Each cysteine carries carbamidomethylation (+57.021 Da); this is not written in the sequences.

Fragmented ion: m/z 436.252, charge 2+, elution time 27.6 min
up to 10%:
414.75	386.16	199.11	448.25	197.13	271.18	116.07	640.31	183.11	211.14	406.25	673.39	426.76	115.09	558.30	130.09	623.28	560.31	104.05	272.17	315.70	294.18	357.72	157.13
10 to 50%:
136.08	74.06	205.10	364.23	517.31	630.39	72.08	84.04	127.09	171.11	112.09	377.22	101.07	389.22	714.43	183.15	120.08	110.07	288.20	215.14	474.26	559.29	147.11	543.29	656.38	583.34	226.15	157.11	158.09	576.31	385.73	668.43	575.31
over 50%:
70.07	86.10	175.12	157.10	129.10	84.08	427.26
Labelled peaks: 175.12 [y1 +R]; 389.22 [y3 +VD]; 560.31 [y4 +K[Carbamyl]]; 673.39 [y5 +L]; 385.73 [y6^2 +P]; 199.11 [b2 +TP]; 157.11 [y1-18]; 158.09 [y1-17]; 543.29 [y4-17]; 656.38 [y5-17]; 377.22 [y6-17^2]; 294.18 [b3-18]; 74.06 [a1]; 171.11 [a2]; 427.26 [p-18^2]; 70.07 [imm. P]; 72.08 [imm. V]; 86.10 [imm. L/I]; 112.09 [imm. R-17]
Proposed peptide: TPLK[Carbamyl]VDR 70%; else [Carbamyl]-TPLKVDR 20%
The fragments leave the site open.
From protein: Uncharacterized protein (DPMN_123942, A0A9D4JS11); Position in protein: 1043-1049; Taxon: Dreissena polymorpha; Observed mass: 870.489 Da

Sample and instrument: Organism: Dreissena polymorpha. Digestion was done with trypsin. Spectrometer: Q Exactive.